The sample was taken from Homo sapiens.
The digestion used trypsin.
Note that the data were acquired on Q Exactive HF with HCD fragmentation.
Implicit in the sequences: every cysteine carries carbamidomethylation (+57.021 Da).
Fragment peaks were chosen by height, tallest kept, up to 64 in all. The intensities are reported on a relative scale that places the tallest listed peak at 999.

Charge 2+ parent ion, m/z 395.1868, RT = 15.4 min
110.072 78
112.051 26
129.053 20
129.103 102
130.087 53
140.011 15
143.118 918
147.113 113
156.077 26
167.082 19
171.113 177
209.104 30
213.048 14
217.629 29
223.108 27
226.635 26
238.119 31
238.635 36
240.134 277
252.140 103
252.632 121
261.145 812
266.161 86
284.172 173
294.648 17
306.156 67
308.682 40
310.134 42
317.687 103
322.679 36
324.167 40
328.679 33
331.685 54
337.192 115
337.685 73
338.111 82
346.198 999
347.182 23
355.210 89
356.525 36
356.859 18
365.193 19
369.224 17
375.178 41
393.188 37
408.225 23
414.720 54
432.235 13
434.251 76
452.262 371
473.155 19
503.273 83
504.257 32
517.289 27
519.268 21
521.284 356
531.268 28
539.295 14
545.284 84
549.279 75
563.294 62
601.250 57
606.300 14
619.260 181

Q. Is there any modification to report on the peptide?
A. Yes - phosphorylation on S3.

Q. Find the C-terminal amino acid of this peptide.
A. Lysine, written K.

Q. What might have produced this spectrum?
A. GIS[Phospho]PAHK (confidence 0.99)

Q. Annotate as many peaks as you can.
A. 147.113 y1+; 284.172 y2+; 355.210 y3+; 452.262 y4+; 226.635 y4++; 619.260 y5+; 310.134 y5++; 171.113 b2+; 338.111 b3+; 129.103 y1-H2O+; 130.087 y1-NH3+; 266.161 y2-H2O+; 434.251 y4-H2O+; 521.284 y5-H3PO4+; 601.250 y5-H2O+; 261.145 y5-H3PO4++; 317.687 y6-H3PO4++; 240.134 b3-H3PO4+; 408.225 b5-H3PO4+; 545.284 b6-H3PO4+; 143.118 a2+; 346.198 p-H3PO4++; 209.104 AH internal; 306.156 PAH internal; 473.155 S[Phospho]PAH internal; 110.072 imm(H)

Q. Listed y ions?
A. y1, y2, y3, y4 and y5.